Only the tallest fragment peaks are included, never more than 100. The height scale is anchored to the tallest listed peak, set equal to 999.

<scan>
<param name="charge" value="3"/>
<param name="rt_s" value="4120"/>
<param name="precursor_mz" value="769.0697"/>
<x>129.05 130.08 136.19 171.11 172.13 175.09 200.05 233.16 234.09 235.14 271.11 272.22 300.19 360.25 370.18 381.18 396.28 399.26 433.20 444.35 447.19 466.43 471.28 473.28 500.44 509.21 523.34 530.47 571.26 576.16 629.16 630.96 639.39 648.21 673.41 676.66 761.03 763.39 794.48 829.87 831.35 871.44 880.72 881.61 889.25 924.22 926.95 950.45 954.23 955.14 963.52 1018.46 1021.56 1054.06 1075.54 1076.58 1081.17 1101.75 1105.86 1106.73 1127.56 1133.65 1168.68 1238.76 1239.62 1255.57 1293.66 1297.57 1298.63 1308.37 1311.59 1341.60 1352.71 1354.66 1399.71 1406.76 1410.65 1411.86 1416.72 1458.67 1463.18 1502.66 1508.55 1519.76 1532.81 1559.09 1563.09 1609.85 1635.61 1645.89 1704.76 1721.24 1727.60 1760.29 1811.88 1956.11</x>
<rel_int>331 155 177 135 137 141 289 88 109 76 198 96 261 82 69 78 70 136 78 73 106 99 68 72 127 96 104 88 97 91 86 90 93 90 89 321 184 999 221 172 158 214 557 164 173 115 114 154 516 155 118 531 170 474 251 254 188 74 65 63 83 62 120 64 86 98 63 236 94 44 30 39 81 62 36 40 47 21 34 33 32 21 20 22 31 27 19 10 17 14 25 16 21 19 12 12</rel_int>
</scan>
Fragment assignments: 172.13: a2+ | 175.09: y1+ | 200.05: b2+ | 271.11: b3+ | 381.18: b4-H2O+ | 399.26: b4+ or y3-NH3+ | 473.28: y4+ | 629.16: b6-H2O+ or y11-NH3++ | 673.41: y6+ | 763.39: precursor-H2O+++ | 794.48: y14++ | 829.87: y15++ | 871.44: y8-H2O+ or y16-H2O++ | 880.72: y16++ | 889.25: y8+ | 954.23: y17++ | 1018.46: y9+ | 1399.71: b13-NH3+ | 1416.72: b13+
Best match: QAAQFTASVQRVESELSGQIR
P(correct): 0.99
Elemental formula: C97H161N31O34
Precursor error: +2.2 ppm
Explained intensity: 38%
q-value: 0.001
Protein: Mediator of RNA polymerase II transcription subunit 11 (med11, Q68EW7)
Position in protein: 48-68
Species: Xenopus laevis
Precursor neutral mass: 2304.187 Da
Order not fixed by the main ion series: Q1-A2, S8-V12, S14-E15, L16-S17, G18-I20

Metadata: The sample under study is from Xenopus laevis. The sample: material: egg extract; extract: biotinylated H3.3 N-terminal tail peptide pull-down, streptavidin beads. Proteins were subjected to digestion with trypsin. Acquired on Orbitrap Fusion with HCD. Fragments were measured at unit resolution, so match them within 0.5 m/z.